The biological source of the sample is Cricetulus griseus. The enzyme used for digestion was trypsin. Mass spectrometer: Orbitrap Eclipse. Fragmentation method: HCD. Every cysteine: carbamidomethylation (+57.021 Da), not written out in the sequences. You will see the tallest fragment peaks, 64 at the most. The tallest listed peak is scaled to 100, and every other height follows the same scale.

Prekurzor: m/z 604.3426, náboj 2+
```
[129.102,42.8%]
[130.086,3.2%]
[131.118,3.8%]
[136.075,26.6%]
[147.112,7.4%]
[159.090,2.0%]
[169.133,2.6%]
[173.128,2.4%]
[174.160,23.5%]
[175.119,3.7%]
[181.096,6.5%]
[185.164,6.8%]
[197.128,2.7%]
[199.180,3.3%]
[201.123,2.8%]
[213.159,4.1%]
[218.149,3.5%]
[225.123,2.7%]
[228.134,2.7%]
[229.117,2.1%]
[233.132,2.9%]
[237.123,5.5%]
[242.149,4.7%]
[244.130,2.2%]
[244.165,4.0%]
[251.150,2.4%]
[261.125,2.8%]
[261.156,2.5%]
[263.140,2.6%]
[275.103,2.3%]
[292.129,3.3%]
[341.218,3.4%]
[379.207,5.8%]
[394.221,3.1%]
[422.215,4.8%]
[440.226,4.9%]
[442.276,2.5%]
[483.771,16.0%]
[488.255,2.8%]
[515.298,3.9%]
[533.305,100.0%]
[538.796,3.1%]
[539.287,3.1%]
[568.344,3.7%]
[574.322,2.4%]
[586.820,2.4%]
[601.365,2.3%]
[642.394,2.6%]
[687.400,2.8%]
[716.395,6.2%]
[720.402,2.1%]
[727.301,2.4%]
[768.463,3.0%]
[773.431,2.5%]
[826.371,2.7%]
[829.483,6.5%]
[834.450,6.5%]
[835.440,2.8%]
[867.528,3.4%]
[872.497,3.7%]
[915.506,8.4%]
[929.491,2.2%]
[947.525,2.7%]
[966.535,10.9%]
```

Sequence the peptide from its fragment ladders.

For the precursor at m/z 604.3426 in charge state 2+, the neutral mass is 1206.671 Da.

y series, reading in from the C-terminus, initial value water plus a proton (19.018):
y1 147.112: +128.094 = K
y2 261.156: +114.044 = N
y 601.365: +340.209 = an open gap
y 716.395: +115.030 = D
y 829.483: +113.088 = L/I
y 966.535: +137.052 = H
Whole peptide (MH+) minus the last y ion: 241.14 = a gap consistent with L/I + Q

b ladder (N-terminus first), start = proton (1.007):
b2 242.149: +241.142 = a gap consistent with L/I + Q
b3 379.207: +137.058 = H
b 720.402: +341.195 = an open gap
b 947.525: +227.123 = a gap consistent with A + R, or L/I + N, or Q + V
Remainder from the last b ion to MH+ minus water: 242.14 = a gap consistent with E + L/I, or K + N

Given the precursor mass, the b ion at 720.402 and the y ion at 601.365 break bonds that are 113.08 apart: L/I

Result: <gap 241.142>HLDL<gap 227.123>NK, incomplete where a mass is shown. L is written for L/I.

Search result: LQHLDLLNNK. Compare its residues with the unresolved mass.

The gap of 241.142 is LQ, calculated 241.143.
The gap of 227.123 is LN, calculated 227.127.
Total: 1206.672 Da calculated, 1206.671 Da from the precursor.

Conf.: 99%
What each peak is: 129.102 is y1-H2O; 130.086 is y1-NH3; 147.112 is y1; 225.123 is b2-NH3; 242.149 is b2; 244.130 is y2-NH3; 261.156 is y2; 379.207 is b3; 483.771 is y8^2+; 538.796 is y9-H2O^2+; 539.287 is y9-NH3^2+; 601.365 is y5; 716.395 is y6; 720.402 is b6; 829.483 is y7; 947.525 is b8; 966.535 is y8